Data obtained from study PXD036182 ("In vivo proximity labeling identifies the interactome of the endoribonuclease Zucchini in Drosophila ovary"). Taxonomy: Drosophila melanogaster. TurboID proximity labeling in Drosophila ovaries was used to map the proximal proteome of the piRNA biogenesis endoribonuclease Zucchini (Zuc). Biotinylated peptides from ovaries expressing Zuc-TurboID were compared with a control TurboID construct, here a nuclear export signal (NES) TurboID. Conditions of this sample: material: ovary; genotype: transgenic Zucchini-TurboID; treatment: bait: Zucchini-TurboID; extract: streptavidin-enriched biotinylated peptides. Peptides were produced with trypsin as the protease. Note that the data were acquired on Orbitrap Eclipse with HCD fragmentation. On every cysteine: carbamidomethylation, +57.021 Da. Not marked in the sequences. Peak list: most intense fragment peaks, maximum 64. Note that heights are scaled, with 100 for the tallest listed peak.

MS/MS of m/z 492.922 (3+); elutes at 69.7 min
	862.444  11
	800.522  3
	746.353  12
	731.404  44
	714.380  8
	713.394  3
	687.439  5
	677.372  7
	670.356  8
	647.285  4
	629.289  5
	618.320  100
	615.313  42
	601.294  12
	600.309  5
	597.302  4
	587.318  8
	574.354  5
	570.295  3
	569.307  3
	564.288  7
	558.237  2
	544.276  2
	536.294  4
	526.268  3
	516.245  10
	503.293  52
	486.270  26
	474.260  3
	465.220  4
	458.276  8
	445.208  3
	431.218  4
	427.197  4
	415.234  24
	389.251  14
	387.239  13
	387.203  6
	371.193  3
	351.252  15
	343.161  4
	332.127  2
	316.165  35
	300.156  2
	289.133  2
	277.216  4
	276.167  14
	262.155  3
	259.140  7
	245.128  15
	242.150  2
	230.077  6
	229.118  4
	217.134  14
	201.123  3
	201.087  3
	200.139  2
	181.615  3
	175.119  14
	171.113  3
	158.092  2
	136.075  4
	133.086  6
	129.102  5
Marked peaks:
- 158.092: y1-NH3
- 171.113: internal AV
- 175.119: y1
- 201.087: internal AE
- 201.123: internal LD-CO
- 217.134: a2
- 229.118: internal LD
- 230.077: internal DN
- 242.150: internal AVA
- 245.128: b2
- 259.140: y2-NH3
- 276.167: y2
- 300.156: internal VAE
- 316.165: b3
- 332.127: internal AEM
- 343.161: internal LDN
- 371.193: internal AVAE
- 387.239: a4
- 389.251: y3
- 415.234: b4
- 445.208: internal AEML
- 458.276: a5
- 486.270: b5
- 503.293: y4
- 587.318: a6
- 597.302: b6-H2O
- 600.309: y5-H2O
- 601.294: y5-NH3
- 615.313: b6
- 618.320: y5
- 713.394: y6-H2O
- 714.380: y6-NH3
- 731.404: y6
- 746.353: b7
- 862.444: y7
Peptide: PFAVAEMLDNLTR
Est. probability: 99%
Alternatives: n/a
PTMs: none; Bonds covered: 11 of 12; From protein: 26S proteasome non-ATPase regulatory subunit 1 (Rpn2, Q9V3P6); Neutral mass: 1475.744 Da; Peptide ends: one end was not made by the enzyme